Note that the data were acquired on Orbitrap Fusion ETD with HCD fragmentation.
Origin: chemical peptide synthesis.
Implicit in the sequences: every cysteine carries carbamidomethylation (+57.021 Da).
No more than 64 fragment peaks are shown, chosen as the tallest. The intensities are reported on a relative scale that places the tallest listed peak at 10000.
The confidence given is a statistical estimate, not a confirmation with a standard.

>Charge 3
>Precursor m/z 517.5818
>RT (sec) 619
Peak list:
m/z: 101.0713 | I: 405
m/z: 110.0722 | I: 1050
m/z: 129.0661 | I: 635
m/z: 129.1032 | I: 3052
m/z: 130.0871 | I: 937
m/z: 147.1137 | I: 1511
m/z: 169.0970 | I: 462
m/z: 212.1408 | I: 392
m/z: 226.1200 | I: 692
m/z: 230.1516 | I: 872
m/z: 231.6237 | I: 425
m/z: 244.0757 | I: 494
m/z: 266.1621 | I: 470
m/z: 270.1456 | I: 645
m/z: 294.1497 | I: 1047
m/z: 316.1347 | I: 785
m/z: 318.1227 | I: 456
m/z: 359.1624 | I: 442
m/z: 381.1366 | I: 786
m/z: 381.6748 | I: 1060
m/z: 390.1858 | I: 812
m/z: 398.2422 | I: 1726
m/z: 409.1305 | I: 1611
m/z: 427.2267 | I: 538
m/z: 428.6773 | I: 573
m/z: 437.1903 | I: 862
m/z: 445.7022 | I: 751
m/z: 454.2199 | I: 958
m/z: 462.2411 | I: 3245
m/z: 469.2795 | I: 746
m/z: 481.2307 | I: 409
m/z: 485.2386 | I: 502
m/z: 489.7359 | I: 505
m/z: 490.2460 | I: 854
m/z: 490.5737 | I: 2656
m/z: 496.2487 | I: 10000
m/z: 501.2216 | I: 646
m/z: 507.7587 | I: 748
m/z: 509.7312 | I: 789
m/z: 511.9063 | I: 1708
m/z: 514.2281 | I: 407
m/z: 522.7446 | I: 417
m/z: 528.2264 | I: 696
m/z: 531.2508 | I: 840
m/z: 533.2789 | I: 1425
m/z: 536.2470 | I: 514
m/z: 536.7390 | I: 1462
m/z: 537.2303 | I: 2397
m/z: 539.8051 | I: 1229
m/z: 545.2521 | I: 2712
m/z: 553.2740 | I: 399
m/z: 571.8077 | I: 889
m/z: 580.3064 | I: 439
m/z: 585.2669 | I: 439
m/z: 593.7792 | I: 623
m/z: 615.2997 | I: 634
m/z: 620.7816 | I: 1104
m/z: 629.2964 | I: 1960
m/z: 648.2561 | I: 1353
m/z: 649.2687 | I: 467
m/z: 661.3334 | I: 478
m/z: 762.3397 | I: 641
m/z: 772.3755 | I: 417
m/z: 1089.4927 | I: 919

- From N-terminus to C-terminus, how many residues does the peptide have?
  Its length is 13 residues.

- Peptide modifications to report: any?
  Yes. Modification list: cyclisation to pyroglutamate on the N-terminus and oxidation on M12.

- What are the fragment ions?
  - y1, 147.1137
- y2, 294.1497
- y4, 462.2411
- y4²⁺, 231.6237
- y5, 533.2789
- y6, 661.3334
- y9²⁺, 507.7587
- y10²⁺, 571.8077
- y11³⁺, 427.2267
- b3, 409.1305
- b4, 537.2303
- b6, 762.3397
- b6²⁺, 381.6748
- b7²⁺, 445.7022
- b8²⁺, 509.7312
- b9, 1089.4927
- b9²⁺, 545.2521
- b10²⁺, 593.7792
- b11²⁺, 629.2964
- y1-H2O, 129.1032
- y1-NH3, 130.0871
- y2-CH4SO, 230.1516
- y4-CH4SO, 398.2422
- y5-CH4SO, 469.2795
- y7-NH3, 772.3755
- y10-CH4SO²⁺, 539.8051
- b7-NH3²⁺, 437.1903
- b8-NH3²⁺, 501.2216
- b9-H2O²⁺, 536.2470
- b9-NH3²⁺, 536.7390
- b10-NH3²⁺, 585.2669
- b11-NH3²⁺, 620.7816
- a2, 244.0757
- a3, 381.1366
- precursor-CH4SO³⁺, 496.2487
- precursor-NH3³⁺, 511.9063
- internal AP, 169.0970
- internal PQ, 226.1200
- internal HK, 266.1621
- internal PAM(ox), 316.1347
- internal PQQQA, 553.2740
- immonium Q, 101.0713
- immonium H, 110.0722

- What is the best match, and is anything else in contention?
    (pyro)-QCHKPQQQAPAM(ox)K (0.99)